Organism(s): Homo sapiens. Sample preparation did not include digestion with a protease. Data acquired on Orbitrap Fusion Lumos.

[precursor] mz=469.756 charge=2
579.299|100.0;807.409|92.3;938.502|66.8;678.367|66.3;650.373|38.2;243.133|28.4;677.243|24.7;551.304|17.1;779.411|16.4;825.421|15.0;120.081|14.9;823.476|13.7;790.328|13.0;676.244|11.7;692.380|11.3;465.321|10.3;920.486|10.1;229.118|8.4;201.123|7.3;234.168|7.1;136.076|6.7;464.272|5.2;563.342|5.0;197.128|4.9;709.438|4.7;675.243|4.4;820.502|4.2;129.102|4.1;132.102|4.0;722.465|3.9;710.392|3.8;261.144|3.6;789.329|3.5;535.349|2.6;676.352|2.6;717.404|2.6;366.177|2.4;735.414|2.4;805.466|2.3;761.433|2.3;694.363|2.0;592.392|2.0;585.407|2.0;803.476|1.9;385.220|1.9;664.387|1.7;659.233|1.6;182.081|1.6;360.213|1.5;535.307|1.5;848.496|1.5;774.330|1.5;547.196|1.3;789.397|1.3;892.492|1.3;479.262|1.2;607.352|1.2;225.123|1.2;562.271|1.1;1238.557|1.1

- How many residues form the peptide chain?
  It contains 8 residues.

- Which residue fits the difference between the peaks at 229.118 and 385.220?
  The gap amounts to 156.102; the matching residue is arginine (R) at residue mass 156.101.

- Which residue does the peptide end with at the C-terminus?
  Leucine or isoleucine (L/I).

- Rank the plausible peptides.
  DLRGHVEL [99%]

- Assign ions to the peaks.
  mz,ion
132.102,y1
201.123,a2
229.118,b2
243.133,y2-18
261.144,y2
360.213,y3
366.177,internal HVE
385.220,b3
464.272,internal LRGH
479.262,y4-18
551.304,a5
562.271,b5-17
579.299,b5
650.373,a6
678.367,b6
692.380,y6-18
710.392,y6
779.411,a7
789.397,b7-18
805.466,y7-18
807.409,b7
823.476,y7
938.502,precursor

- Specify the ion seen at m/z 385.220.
  For m/z 385.220, the assignment is b3: the first 3 residues (DLR), charge 1+.

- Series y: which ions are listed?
  y1, y2, y3, y6 and y7.

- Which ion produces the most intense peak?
  The ion b5 accounts for m/z 579.299: the first 5 residues (DLRGH), charge 1+.